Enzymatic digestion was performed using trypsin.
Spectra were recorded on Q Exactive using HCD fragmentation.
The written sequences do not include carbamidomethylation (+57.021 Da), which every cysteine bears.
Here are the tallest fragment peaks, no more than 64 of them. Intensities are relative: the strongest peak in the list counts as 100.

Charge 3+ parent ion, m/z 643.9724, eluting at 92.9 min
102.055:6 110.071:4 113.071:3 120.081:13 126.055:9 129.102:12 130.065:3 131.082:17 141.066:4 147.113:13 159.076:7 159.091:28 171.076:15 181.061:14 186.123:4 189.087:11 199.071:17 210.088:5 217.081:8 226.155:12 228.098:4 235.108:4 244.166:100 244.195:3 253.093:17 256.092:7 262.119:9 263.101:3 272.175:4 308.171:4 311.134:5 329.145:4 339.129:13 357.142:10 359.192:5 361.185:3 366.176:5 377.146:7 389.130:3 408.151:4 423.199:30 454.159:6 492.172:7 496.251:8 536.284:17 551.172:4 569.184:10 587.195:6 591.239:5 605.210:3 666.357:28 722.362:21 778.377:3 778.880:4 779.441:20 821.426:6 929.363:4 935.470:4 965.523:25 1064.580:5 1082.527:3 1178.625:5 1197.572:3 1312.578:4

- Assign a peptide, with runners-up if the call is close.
  ESGTDDFNVWIGLHDPK
ID confidence: confident, 99%

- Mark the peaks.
  y2	244.166
internal-GLHD	423.199
y6	666.357
imm W	159.091
y8	965.523
y7	779.441
internal-GT-CO	131.082
internal-HD	253.093
b2-H2O	199.071
y1	147.113
imm F	120.081
y1-H2O	129.102
y2-H2O	226.155
a2	189.087
b4-H2O	357.142
internal-FN	262.119
y4	496.251
b2	217.081
internal-DFN	377.146
internal-GT	159.076
internal-DDFN	492.172
b3-H2O	256.092
a1	102.055
b6-H2O	587.195
y3	359.192
y10	1178.625
y9	1064.580
internal-LHD	366.176
internal-GT-H2O	141.066
y13²⁺ isotope	778.880
internal-DF-CO	235.108
internal-GLH	308.171
imm H	110.071
b6	605.210
y13²⁺	778.377
internal-DF	263.101
internal-GTDD	389.130
internal-FNV	361.185

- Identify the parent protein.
  Lithostathine-1-alpha (REG1A, P05451, Homo sapiens), residues 90 to 106.

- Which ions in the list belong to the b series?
  b2 and b6.

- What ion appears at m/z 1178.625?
  It is y10 at m/z 1178.625: the last 10 residues (NVWIGLHDPK), charge 1+.

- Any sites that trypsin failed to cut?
  Missed sites: 0.